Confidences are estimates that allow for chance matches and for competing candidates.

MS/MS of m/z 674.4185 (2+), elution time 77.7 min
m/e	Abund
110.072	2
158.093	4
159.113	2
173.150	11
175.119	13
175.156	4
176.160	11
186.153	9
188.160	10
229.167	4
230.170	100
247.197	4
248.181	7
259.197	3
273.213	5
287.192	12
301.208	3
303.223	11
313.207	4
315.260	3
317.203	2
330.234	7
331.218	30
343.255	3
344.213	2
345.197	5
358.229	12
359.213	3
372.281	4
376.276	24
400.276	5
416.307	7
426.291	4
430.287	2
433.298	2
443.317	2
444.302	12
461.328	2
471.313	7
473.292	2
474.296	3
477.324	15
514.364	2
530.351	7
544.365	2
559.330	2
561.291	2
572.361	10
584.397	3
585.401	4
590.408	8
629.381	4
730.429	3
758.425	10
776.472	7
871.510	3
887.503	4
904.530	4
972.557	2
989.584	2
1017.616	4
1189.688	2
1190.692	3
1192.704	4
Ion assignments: 376.276 y1, 477.324 y2, 590.408 y3, 776.472 y5, 904.530 y6, 1017.616 y7, 331.218 b1, 444.302 b2, 572.361 b3, 629.381 b4, 758.425 b5, 871.510 b6, 972.557 b7, 887.503 y6-17, 426.291 b2-18, 303.223 a1, 416.307 a2, 544.365 a3, 730.429 a5, 230.170 intact tag
First choice: [TMT6plex]-TIQGEITK[TMT6plex]
P(correct): 99%
Modifications: a TMT 6/10/11-plex tag on the N-terminus and a TMT 6/10/11-plex tag on K8
Chemical formula: C54[13C]8H108N12[15N]2O18
Monoisotopic mass: 1346.8175 Da
Explained intensity: 56%
Cleavages seen: 7 of 7
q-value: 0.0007
Order not shown by the fragments: none

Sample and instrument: The sample originates from Emiliania huxleyi. Digestion: trypsin. Fragmentation: HCD; instrument: Q Exactive HF.